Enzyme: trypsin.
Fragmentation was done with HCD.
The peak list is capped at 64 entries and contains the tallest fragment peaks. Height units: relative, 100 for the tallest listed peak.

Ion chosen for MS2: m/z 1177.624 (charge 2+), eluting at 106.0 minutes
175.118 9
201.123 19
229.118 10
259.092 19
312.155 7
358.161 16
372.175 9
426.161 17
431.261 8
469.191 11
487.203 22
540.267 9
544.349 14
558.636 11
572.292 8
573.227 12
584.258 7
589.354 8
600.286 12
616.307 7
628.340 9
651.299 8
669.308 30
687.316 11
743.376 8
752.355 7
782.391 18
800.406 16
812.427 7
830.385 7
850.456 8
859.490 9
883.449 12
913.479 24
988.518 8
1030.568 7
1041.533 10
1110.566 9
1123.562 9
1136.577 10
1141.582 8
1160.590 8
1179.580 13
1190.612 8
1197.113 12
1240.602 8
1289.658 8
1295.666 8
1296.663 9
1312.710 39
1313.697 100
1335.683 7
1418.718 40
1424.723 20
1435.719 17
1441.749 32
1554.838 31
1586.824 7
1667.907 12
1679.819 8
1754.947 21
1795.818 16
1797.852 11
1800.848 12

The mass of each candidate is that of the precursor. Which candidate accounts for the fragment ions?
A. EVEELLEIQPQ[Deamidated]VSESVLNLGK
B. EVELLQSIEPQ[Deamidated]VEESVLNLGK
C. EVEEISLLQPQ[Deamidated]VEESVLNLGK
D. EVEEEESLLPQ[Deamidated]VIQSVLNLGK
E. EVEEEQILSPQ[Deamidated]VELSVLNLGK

C
Number of matched b and y ions: 8 for A, 8 for B, 17 for C, 5 for D and 5 for E.

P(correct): 98%
Identified fragments:
y12: 1313.697
y13: 1441.749
y14: 1554.838
b6-H2O: 669.308
b8: 913.479
b4: 487.203
y16: 1754.947
y13-NH3: 1424.723
a2: 201.123
internal EE: 259.092
b7-H2O: 782.391
b7: 800.406
b3: 358.161
y5: 544.349
b5: 600.286
y15: 1667.907
b6: 687.316
b4-H2O: 469.191
b9: 1041.533
b2: 229.118
y8: 859.490
internal EEI: 372.175
y12-NH3: 1296.663
a5: 572.292
y4: 431.261
y12-H2O: 1295.666
y9: 988.518
internal PQ[Deamidated]VEE: 584.258